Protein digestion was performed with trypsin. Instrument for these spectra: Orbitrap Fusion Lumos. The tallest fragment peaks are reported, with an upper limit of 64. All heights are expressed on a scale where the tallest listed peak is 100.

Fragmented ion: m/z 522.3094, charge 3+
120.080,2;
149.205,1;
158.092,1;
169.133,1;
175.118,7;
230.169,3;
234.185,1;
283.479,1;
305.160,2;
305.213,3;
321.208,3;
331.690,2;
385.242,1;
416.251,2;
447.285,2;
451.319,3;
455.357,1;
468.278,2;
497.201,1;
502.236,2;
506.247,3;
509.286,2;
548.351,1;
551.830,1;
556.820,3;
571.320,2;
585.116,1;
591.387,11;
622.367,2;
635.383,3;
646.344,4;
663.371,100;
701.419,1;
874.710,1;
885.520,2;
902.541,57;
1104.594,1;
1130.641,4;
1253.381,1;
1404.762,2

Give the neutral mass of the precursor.
1563.906 Da, found by subtracting 1.00728 from the m/z and multiplying the difference by 3.

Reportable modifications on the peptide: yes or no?
Yes; a TMTpro tag on the N-terminus.

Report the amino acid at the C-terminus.
R, that is, arginine.

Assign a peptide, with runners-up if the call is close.
(tmtpro)-RSDPVASLIFR
ID confidence: confident

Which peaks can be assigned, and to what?
  120.080 immonium F
  158.092 y1-NH3+
  175.118 y1+
  305.160 y2-NH3+
  305.213 tag ion
  385.242 internal ASLI
  468.278 internal PVASL
  509.286 b7++
  556.820 b8-H2O++
  622.367 b9++
  635.383 y5+
  646.344 b3-NH3+
  663.371 b3+
  885.520 y8-NH3+
  902.541 y8+
  1104.594 y10+
  1130.641 b8+

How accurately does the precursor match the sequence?
Taking 522.3092 as the calculated m/z, the error equals +0.4 ppm.

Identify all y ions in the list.
y1, y5, y8 and y10.

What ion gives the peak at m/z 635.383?
The peak at m/z 635.383 comes from y5+, that is, the last 5 residues (SLIFR), charge 1+.

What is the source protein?
Isoform 2 of Dysferlin (Dysf, Q9ESD7-2), residues 20 to 30.